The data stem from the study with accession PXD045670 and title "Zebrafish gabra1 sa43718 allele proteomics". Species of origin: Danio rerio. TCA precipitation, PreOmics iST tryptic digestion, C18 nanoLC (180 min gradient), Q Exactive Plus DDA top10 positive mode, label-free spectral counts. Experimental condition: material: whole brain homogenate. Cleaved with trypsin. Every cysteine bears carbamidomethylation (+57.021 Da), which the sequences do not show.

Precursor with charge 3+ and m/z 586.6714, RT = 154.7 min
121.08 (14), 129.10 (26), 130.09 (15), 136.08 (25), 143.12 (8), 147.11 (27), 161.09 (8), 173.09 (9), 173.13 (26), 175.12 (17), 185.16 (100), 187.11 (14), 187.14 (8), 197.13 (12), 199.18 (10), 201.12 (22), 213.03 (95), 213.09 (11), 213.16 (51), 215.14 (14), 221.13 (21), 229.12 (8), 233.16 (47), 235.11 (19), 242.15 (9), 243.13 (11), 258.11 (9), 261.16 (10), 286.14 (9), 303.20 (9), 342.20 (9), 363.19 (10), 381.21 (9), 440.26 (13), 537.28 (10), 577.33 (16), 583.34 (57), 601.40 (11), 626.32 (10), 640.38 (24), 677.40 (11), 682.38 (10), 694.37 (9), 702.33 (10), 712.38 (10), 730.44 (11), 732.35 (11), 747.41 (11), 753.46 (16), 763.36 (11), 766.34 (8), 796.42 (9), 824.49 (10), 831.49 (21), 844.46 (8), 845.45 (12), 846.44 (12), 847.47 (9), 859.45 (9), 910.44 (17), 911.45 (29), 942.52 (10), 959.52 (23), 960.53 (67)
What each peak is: 147.11 (y(1) +K), 303.20 (y(3) +GV), 440.26 (y(4) +H), 640.38 (y(6) +SI), 753.46 (y(7) +L), 824.49 (y(8) +A), 677.40 (b(6)), 129.10 (y(1)-H2O), 130.09 (y(1)-NH3), 199.18 (a(2))
Putative peptide: ILHELAQEALSIHGVK [strong, 90%]
PTMs: none
Chemical formula: C79H132N22O23
Calculated monoisotopic mass: 1756.9836 Da
Mass error: +5.0 ppm
Cleavages seen: 7 of 15
Protein match: Delta-1-pyrroline-5-carboxylate synthase (aldh18a1, A0A8M3B4R7)
Residues: 520-535
Neutral mass: 1756.992 Da
Residues whose order the peaks leave open: I1-A6, Q7-E8, S11-I12, G14-V15